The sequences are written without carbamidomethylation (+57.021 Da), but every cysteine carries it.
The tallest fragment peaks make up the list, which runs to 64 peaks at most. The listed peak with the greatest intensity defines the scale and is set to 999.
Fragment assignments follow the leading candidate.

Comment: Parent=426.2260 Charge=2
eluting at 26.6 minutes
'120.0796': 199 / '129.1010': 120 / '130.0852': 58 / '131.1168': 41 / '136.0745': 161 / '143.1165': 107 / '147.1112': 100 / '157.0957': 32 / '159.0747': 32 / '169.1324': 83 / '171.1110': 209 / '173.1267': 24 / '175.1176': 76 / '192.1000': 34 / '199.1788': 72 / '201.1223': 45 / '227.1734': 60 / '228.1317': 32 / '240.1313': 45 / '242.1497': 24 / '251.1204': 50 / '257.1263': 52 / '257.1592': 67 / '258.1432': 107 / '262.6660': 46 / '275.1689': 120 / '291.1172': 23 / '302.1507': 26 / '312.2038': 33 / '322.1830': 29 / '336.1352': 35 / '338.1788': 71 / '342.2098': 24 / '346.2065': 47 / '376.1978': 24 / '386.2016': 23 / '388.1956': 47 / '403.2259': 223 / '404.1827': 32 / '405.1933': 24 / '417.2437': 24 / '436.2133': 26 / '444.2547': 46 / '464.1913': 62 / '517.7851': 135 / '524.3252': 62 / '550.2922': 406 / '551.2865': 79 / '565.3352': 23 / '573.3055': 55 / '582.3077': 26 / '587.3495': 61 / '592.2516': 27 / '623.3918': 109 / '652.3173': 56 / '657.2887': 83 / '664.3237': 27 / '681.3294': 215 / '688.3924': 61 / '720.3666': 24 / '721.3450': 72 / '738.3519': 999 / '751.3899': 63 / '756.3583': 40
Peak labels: 147.1112 is y1+, 275.1689 is y2+, 346.2065 is y3+, 403.2259 is y4+, 550.2922 is y5+, 681.3294 is y6+, 738.3519 is y7+, 171.1110 is b2+, 302.1507 is b3+, 129.1010 is y1-H2O+, 130.0852 is y1-NH3+, 257.1592 is y2-H2O+, 258.1432 is y2-NH3+, 386.2016 is y4-NH3+, 143.1165 is a2+, 336.1352 is internal-GMF, 120.0796 is imm(F)
Leading candidate: IGMFGAQK
Assignment confidence: confident, 99%
Molecular formula: C38H62N10O10S
Precursor error: +0.4 ppm
Matched intensity: 56%
Residues whose order the peaks leave open: none

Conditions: Protein digestion was performed with trypsin. The measurements used Orbitrap Exploris 480 as the mass spectrometer and HCD for fragmentation.